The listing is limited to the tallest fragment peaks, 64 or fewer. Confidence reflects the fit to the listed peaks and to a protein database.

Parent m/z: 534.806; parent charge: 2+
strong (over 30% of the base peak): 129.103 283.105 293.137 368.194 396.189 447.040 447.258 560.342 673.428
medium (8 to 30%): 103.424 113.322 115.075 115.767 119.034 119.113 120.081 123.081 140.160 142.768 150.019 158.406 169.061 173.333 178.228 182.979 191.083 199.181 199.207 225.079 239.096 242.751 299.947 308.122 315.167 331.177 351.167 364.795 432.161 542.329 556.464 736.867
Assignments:
129.103: y(1)-H2O
169.061: b(2)
283.105: b(3)
315.167: int ISN
368.194: a(4)
396.189: b(4)
447.258: y(4)
542.329: y(5)-H2O
560.342: y(5)
673.428: y(6)
Hits:
* [Gln->pyro-Glu]-QGNIIISNVK: very high
PTMs: cyclisation to pyroglutamate on the N-terminus
Formula: C47H81N13O15
Calculated mass: 1067.5975 Da
Explained intensity: 47%
Cleavages seen: 5 of 9
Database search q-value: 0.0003
Protein: Calpain catalytic domain-containing protein (PBANKA_1335100, A0A509AX61)
Neutral mass: 1067.597 Da

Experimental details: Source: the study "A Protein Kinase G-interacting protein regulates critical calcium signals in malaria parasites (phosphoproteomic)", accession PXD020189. This sample is of Plasmodium berghei ANKA origin. Conditions of this sample: strain: ANKA. The digestion used trypsin. The instrument used was Orbitrap Fusion Lumos.